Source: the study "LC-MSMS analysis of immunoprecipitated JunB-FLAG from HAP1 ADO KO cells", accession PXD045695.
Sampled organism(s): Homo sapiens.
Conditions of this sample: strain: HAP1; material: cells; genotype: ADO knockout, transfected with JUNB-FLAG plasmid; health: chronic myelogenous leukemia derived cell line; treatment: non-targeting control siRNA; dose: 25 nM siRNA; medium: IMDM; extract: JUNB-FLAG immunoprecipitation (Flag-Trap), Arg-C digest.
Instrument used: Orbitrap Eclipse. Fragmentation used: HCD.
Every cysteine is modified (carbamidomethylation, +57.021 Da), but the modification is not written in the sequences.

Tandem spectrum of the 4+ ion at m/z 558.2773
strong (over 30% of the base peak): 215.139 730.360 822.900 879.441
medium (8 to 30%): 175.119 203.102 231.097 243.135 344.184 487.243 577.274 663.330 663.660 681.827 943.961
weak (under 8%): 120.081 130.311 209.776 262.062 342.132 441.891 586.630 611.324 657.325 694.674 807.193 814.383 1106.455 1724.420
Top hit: LETELGQPAERWKDTWDR
P(correct): 90%
Competing matches: none close
PTMs: none | Elemental formula: C98H148N28O32 | Theoretical neutral mass: 2229.0814 Da | Error: -0.6 ppm | Intensity explained: 84% | Cleavages seen: 8 of 17 | Protein: Myotubularin-related protein 5 (SBF1, O95248)
Peaks accounted for:
- 175.119: y(1)
- 203.102: internal ET-CO
- 215.139: a(2)
- 231.097: internal ET
- 243.135: b(2)
- 344.184: b(3)
- 487.243: y(11)^3
- 577.274: y(4)
- 586.630: y(14)^3
- 663.330: y(16)^3
- 663.660: y(16)^3 M+1
- 681.827: y(10)^2
- 730.360: y(11)^2
- 814.383: y(13)-NH3^2
- 822.900: y(13)^2
- 879.441: y(14)^2
- 943.961: y(15)^2